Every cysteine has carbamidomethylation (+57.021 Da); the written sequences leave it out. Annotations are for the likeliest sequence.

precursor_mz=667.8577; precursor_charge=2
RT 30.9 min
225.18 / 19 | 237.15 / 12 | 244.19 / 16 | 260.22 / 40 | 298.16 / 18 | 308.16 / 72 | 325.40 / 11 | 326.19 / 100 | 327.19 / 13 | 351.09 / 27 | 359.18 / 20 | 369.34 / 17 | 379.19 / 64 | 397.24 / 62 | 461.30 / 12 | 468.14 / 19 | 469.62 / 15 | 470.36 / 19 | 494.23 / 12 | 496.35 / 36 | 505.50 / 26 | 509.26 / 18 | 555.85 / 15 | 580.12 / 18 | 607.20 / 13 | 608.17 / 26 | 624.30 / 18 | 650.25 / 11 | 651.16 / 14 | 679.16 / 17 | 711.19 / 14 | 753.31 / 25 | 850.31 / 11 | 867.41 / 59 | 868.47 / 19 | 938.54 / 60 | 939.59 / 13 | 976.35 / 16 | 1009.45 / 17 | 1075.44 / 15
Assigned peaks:
* 260.22 = y2 +IK
* 359.18 = y3 +V
* 496.35 = y4 +H
* 624.30 = y5 +Q
* 753.31 = y6 +E
* 867.41 = y7 +N
* 938.54 = y8 +A
* 1009.45 = y9 +A
* 505.50 = y9 2+
* 555.85 = y10 2+ +T
* 225.18 = b2 +[-17.0265]-QL
* 326.19 = b3 +T
* 397.24 = b4 +A
* 468.14 = b5 +A
* 711.19 = b7 +NE
* 976.35 = b9 +QH
* 1075.44 = b10 +V
* 308.16 = b3-H2O
* 379.19 = b4-H2O
* 298.16 = a3
* 369.34 = a4
* 868.47 = y7 isotope
* 939.59 = y8 isotope
Sequence: [-17.0265]-QLTAANEQHVIK
ID confidence: confident, 99%
Alternative assignments: nothing close
Chemical formula: C58H95N17O19
Calculated monoisotopic mass: 1333.6990 Da
Precursor mass error: +1.4 ppm
Matched intensity: 74%
Bonds covered: 9 of 11
Taxon: Bacillus subtilis
Order taken from the database: Q1-L2, I11-K12

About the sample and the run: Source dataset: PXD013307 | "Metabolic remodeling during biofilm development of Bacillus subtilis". The sample analysed here came from Bacillus subtilis subsp. subtilis NCIB 3610 = ATCC 6051 = DSM 10. The digestion used trypsin. The fragmentation method was HCD. Fragment m/z values are accurate only to about 0.5.